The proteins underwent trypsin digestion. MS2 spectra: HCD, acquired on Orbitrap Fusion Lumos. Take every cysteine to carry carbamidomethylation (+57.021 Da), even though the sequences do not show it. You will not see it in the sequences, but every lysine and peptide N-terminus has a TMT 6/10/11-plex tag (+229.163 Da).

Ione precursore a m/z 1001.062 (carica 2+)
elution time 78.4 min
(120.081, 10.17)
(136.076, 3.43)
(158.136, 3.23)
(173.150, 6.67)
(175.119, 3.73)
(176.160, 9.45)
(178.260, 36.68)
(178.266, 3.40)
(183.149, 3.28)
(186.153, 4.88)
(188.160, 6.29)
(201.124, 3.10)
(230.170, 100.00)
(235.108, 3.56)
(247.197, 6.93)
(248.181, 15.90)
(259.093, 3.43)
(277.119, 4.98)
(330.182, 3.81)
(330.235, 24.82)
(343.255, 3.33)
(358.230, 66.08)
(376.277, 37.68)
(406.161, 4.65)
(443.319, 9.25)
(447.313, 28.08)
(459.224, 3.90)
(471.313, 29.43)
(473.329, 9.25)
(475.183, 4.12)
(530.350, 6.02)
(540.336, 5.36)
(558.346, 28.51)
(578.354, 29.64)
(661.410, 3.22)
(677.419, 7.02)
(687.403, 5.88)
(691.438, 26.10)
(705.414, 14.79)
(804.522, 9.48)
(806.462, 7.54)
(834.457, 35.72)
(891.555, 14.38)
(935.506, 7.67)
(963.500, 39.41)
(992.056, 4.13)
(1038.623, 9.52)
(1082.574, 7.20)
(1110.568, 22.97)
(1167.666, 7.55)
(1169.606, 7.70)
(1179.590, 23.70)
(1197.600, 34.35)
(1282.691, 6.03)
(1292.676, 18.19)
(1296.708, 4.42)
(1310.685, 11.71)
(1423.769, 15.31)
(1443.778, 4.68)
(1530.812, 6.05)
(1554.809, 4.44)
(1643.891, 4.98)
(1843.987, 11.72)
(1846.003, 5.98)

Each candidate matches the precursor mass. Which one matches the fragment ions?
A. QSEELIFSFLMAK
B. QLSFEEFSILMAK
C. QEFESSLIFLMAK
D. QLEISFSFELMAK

QLSFEEFSILMAK, listed as B.

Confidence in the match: 99%
Fragment annotation: immonium F (120.081); int(LS) (201.124); cleaved tag (230.170); int(SF) (235.108); int(EE) (259.093); int(FE) (277.119); a1 (330.235); b1 (358.230); y1 (376.277); int(FEE) (406.161); a2 (443.319); y2 (447.313); b2 (471.313); a3 (530.350); b3-H2O (540.336); b3 (558.346); y3 (578.354); a4 (677.419); b4-H2O (687.403); y4 (691.438); b4 (705.414); y5 (804.522); a5 (806.462); b5 (834.457); y6 (891.555); a6 (935.506); b6 (963.500); p-H2O++ (992.056); y7 (1038.623); a7 (1082.574); b7 (1110.568); y8 (1167.666); a8 (1169.606); b8-H2O (1179.590); b8 (1197.600); a9 (1282.691); b9-H2O (1292.676); y9 (1296.708); b9 (1310.685); b10 (1423.769); y10 (1443.778); y11 (1530.812); b11 (1554.809); y12 (1643.891)